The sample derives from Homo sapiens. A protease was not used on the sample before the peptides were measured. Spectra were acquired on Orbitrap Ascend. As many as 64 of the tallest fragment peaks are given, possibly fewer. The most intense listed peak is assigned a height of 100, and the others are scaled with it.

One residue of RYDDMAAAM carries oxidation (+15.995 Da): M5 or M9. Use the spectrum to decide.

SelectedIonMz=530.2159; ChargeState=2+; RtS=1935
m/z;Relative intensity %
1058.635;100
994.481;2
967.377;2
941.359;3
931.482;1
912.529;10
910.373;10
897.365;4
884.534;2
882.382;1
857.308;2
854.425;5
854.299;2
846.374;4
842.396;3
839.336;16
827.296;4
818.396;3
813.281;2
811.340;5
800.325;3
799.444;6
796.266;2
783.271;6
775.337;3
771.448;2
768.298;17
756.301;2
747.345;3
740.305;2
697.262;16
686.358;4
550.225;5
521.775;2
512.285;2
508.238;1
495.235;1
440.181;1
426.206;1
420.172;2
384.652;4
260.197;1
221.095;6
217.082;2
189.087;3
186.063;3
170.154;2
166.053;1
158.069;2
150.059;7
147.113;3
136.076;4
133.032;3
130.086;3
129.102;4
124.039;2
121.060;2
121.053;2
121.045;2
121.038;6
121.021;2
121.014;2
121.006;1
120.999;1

Agreement with b5 at 697.262, b6 at 768.298 and b7 at 839.336 is found for M5 but not for M9. site: M5 | peptide: RYDDM(+15.99)AAAM.

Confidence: 99%
Fragment assignments: 136.076 is imm(Y), 150.059 is y1, 221.095 is y2, 384.652 is b6 2+, 420.172 is b7 2+, 550.225 is b4, 697.262 is b5, 740.305 is a6, 768.298 is b6, 775.337 is b7-CH4SO, 811.340 is a7, 839.336 is b7, 846.374 is b8-CH4SO, 882.382 is a8, 910.373 is b8